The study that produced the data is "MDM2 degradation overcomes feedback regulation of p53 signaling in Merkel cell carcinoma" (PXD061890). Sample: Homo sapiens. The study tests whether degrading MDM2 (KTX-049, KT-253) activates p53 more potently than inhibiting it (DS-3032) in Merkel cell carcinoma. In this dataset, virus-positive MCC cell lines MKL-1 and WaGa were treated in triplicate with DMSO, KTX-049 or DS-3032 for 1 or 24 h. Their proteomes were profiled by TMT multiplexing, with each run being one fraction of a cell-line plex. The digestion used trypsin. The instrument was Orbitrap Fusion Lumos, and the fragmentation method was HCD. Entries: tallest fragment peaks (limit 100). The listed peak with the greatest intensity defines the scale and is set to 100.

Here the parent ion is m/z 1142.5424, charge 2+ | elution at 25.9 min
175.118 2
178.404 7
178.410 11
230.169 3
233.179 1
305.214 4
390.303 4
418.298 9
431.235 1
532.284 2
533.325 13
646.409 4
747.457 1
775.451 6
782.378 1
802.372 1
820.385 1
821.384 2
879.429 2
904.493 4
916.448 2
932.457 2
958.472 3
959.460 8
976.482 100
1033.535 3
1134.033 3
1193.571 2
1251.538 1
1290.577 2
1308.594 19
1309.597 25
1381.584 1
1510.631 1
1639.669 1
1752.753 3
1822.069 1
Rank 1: [TMTpro]-IDLEEEC[Carbamidomethyl]DPPSYTAGQR, 0.99
Calculated monoisotopic mass: 2283.0650 Da
Intensity explained: 85%
Backbone bonds with an ion: 13 of 16
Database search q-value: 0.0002
From protein: Transcription factor IIIB 90 kDa subunit (BRF1, Q92994)
Residues: 283-299
Observed mass: 2283.070 Da
Peak identities:
  976.482 y9
  1309.597 b8 isotope
  1308.594 b8
  533.325 b2
  418.298 b1
  959.460 y9-NH3
  775.451 b4
  904.493 b5
  390.303 a1
  646.409 b3
  305.214 whole tag
  1033.535 b6
  1134.033 parent-NH3^2+
  958.472 y9-H2O
  175.118 y1
  1290.577 b8-H2O
  1193.571 b7
  532.284 y5
  879.429 y8
  431.235 y4
  1251.538 y11
  782.378 y7
  747.457 a4